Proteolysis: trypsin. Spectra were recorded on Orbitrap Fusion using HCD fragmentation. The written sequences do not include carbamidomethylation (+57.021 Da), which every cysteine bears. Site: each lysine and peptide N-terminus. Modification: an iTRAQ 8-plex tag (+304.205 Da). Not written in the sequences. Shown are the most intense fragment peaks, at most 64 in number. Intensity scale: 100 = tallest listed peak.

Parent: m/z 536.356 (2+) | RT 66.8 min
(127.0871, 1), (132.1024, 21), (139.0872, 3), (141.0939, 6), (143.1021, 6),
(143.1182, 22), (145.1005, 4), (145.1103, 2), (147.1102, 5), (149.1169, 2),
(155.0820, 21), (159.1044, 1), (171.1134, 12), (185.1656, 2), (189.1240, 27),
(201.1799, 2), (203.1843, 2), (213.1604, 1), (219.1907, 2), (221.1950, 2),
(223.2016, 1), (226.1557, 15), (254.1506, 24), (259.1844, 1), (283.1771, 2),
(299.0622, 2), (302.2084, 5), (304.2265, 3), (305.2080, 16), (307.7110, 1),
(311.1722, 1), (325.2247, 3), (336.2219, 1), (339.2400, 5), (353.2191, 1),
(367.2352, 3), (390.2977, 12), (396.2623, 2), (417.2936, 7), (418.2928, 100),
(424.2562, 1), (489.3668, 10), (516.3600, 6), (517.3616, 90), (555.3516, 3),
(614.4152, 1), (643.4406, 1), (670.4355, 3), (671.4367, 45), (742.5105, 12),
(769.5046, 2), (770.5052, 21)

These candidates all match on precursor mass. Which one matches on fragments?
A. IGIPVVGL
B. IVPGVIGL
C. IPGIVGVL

The peptide is IVPGVIGL (B). Matched b and y fragment ions: 3 for A, 9 for B and 2 for C.

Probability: 99%
Peaks accounted for:
- 127.0871: PG-CO internal
- 132.1024: y1
- 155.0820: PG internal
- 171.1134: y2-H2O
- 185.1656: VI-CO internal
- 189.1240: y2
- 213.1604: VI internal
- 254.1506: VPG internal
- 302.2084: y3
- 353.2191: VPGV internal
- 367.2352: PGVI internal
- 390.2977: a1
- 418.2928: b1
- 424.2562: PGVIG internal
- 489.3668: a2
- 517.3616: b2
- 555.3516: y6
- 614.4152: b3
- 643.4406: a4
- 671.4367: b4
- 742.5105: a5
- 770.5052: b5